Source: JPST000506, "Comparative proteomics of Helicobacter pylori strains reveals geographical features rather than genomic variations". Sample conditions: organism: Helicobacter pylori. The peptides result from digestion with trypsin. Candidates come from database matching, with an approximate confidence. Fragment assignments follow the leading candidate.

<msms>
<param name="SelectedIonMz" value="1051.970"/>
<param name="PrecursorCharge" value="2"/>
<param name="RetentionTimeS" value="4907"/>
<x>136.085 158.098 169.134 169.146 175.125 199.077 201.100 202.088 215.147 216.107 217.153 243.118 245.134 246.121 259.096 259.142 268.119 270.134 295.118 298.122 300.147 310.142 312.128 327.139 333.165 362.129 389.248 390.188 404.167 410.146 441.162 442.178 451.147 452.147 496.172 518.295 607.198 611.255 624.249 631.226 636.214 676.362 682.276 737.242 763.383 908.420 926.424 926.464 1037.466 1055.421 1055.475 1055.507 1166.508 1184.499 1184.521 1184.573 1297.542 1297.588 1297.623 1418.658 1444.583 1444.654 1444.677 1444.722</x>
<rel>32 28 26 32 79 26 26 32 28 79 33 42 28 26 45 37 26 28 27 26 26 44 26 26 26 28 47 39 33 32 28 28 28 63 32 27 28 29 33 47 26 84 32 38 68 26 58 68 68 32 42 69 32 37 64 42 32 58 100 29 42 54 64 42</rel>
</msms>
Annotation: 175.125: y(1) | 389.248: y(3) | 518.295: y(4) | 676.362: y(6) | 763.383: y(7) | 926.464: y(8) | 1055.507: y(9) | 1184.521: y(10) | 1297.623: y(11) | 1444.677: y(12) | 158.098: y(1)-NH3 | 259.142: y(2)-NH3 | 908.420: y(8)-H2O | 1037.466: y(9)-H2O | 1166.508: y(10)-H2O | 199.077: b(2)-NH3 | 312.128: b(3)-H2O
First choice: TNNSNQFLEEYSGTELTR
Confidence in the match: 0.99
Mods: none
Chemical formula: C88H135N25O35
Monoisotopic mass: 2101.9552 Da
Explained intensity: 35%
Bonds covered: 10 of 17
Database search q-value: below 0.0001
Protein: DNA 3'-5' helicase (A0A6F8EMZ7)